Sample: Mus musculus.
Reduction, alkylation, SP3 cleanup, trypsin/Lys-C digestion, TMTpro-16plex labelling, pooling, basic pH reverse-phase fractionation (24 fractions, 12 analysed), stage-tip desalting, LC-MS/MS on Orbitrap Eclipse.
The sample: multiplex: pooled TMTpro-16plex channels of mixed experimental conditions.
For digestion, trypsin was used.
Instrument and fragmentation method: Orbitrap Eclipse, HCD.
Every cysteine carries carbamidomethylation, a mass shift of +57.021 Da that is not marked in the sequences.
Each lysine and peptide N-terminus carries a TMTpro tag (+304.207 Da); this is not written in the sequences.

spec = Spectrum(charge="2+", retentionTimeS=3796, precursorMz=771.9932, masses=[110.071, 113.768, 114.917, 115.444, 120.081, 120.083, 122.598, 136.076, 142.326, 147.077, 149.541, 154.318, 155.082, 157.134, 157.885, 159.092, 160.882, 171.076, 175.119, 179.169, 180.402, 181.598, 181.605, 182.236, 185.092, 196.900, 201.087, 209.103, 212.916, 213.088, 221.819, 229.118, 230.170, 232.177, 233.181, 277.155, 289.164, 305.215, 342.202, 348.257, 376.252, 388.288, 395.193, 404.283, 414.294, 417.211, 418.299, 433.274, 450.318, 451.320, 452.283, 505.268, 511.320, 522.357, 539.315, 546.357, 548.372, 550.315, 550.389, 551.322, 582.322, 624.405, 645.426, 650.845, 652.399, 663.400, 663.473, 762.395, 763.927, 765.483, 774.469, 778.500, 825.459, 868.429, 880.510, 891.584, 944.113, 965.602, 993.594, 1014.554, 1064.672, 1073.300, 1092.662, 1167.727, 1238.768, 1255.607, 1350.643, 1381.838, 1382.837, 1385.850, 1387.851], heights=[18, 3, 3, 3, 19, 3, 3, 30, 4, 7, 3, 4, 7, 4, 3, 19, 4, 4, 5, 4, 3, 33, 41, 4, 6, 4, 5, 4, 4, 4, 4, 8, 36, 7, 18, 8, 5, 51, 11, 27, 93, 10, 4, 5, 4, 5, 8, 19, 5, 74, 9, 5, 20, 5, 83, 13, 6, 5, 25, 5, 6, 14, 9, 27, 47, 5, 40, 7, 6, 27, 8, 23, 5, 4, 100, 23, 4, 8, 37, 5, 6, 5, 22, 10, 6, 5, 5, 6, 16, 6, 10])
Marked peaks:
451.320,y1
550.389,y2
663.473,y3
778.500,y4
891.584,y5
1167.727,y7
376.252,b1
539.315,b2
652.399,b3
765.483,b4
880.510,b5
993.594,b6
1092.662,b7
348.257,a1
511.320,a2
624.405,a3
965.602,a6
1064.672,a7
229.118,int LN[Deamidated]
277.155,int YI
342.202,int ILN[Deamidated]
505.268,int YILN[Deamidated]
136.076,immonium Y
305.215,tag ion
Match: AYILN[Deamidated]LVK
Estimated confidence: 99%
Error: +2.6 ppm
Share of listed intensity explained: 59%
Source protein: T-complex protein 1 subunit delta (Cct4, P80315)
Location: 281-288
Precursor neutral mass: 1541.972 Da
Residues whose order the peaks leave open: none